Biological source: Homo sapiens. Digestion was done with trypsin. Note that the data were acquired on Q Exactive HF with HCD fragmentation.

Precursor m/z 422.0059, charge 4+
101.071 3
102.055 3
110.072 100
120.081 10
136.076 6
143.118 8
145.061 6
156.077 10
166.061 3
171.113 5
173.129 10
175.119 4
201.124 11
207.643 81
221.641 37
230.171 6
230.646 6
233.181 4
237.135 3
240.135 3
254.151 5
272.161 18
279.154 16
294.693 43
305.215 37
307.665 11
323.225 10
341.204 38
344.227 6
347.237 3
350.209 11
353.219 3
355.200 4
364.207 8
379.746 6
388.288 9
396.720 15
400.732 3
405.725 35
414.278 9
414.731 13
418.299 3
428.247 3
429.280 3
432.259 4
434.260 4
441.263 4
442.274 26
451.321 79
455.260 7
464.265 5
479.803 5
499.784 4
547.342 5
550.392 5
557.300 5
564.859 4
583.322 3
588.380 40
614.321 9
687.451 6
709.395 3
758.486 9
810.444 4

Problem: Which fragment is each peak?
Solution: 451.321 y1 | 588.380 y2 | 294.693 y2(2+) | 687.451 y3 | 344.227 y3(2+) | 758.486 y4 | 379.746 y4(2+) | 429.280 y5(2+) | 479.803 y6(2+) | 564.859 y8(2+) | 442.274 b1 | 221.641 b1(2+) | 557.300 b2 | 279.154 b2(2+) | 614.321 b3 | 307.665 b3(2+) | 364.207 b4(2+) | 414.731 b5(2+) | 464.265 b6(2+) | 499.784 b7(2+) | 709.395 b4-H2O | 355.200 b4-H2O(2+) | 810.444 b5-H2O | 405.725 b5-H2O(2+) | 455.260 b6-H2O(2+) | 414.278 a1 | 143.118 int GI-CO | 171.113 int GI | 173.129 int TV-CO | 201.124 int TV | 237.135 int VH | 254.151 int GIT-H2O | 272.161 int GIT | 110.072 immonium H | 305.215 whole tag

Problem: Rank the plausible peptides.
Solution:
1. (+304.21)-HDGITVAVHK(+304.21) 99%

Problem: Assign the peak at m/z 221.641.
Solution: The peak at m/z 221.641 comes from b1(2+), that is, the first residue (H), charge 2+.

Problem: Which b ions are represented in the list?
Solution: b1, b2, b3, b4, b5, b6 and b7.

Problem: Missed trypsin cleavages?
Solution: Zero.